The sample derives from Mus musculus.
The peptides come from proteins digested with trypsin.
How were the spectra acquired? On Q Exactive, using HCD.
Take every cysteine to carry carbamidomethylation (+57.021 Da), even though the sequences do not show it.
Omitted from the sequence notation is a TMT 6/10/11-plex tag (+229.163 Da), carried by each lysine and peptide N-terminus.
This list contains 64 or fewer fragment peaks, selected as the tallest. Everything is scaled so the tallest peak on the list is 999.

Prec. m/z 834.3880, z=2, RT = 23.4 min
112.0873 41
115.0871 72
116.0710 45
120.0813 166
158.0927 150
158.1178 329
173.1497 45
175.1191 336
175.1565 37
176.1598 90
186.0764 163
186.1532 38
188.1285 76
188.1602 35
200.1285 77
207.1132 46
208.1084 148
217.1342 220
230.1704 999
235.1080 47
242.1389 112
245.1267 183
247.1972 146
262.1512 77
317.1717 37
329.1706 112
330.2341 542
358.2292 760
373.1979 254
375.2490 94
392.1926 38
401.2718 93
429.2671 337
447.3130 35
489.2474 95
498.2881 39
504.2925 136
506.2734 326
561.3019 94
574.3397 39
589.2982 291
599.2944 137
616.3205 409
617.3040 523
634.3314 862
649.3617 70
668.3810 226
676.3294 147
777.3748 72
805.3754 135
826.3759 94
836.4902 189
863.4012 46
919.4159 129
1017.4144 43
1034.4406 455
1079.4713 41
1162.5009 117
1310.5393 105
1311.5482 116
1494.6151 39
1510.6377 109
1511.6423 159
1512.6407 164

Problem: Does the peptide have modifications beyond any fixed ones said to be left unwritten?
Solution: The answer is no.

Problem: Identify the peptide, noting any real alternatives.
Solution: QACSENDQPFSR
Conf.: high

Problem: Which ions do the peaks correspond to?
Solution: 112.09: immonium R-NH3; 120.08: immonium F; 158.09: y1-NH3; 175.12: y1; 207.11: FS-CO internal; 230.17: whole tag; 235.11: FS internal; 245.13: y2-NH3; 262.15: y2; 330.23: a1; 358.23: b1; 392.19: y3-NH3; 401.27: a2; 429.27: b2; 489.25: y4-NH3; 506.27: y4; 561.30: a3; 589.30: b3; 616.32: y5-H2O; 617.30: y5-NH3; 634.33: y5; 676.33: b4; 777.37: a5; 805.38: b5; 863.40: y7; 919.42: b6; 1017.41: b7-NH3; 1034.44: b7; 1079.47: y9; 1162.50: b8; 1310.54: y11; 1311.55: y11 13C

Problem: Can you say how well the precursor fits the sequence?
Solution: Using the theoretical m/z of 834.3859, one obtains an error of +2.5 ppm.